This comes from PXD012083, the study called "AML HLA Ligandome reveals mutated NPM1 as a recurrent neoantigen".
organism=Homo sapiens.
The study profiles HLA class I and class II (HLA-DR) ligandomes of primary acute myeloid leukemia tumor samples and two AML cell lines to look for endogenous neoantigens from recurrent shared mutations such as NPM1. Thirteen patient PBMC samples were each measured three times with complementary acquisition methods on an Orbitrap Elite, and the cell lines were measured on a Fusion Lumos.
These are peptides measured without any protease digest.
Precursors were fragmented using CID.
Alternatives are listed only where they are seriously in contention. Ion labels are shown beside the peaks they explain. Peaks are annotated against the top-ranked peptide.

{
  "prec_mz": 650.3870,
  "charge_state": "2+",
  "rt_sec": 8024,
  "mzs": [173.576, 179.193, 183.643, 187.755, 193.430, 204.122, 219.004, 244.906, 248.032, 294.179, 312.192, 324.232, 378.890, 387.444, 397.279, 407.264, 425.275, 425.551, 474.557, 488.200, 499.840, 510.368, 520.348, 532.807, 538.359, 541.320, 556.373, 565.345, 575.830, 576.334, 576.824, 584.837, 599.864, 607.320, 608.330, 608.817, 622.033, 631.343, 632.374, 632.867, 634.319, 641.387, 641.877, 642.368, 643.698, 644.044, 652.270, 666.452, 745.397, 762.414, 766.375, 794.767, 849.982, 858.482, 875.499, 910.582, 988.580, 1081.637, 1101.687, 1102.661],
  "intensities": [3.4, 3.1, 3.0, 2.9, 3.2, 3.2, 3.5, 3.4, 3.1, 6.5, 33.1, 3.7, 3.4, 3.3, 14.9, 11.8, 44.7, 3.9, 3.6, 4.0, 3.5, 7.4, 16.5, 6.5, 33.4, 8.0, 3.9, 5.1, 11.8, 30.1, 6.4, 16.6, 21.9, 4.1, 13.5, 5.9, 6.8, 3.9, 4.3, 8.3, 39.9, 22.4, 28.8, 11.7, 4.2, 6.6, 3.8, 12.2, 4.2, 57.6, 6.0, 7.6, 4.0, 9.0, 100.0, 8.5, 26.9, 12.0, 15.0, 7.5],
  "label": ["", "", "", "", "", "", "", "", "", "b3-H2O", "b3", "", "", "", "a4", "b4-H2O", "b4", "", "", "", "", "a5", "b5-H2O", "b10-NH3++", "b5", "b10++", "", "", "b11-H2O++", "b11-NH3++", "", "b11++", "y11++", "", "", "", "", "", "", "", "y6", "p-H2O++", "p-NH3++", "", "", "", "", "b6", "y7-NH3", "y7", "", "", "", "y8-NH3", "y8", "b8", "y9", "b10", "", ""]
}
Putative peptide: TPLILKPFGNSI
P(correct): 99%
Lower-ranked matches: none in contention
Modified residues: none; Calculated monoisotopic mass: 1298.7598 Da; Intensity explained: 76%; Bond coverage: 8 of 11; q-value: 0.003; Measured neutral mass: 1298.759 Da; Order not shown by the fragments: P2-L3, P7-F8, G9-N10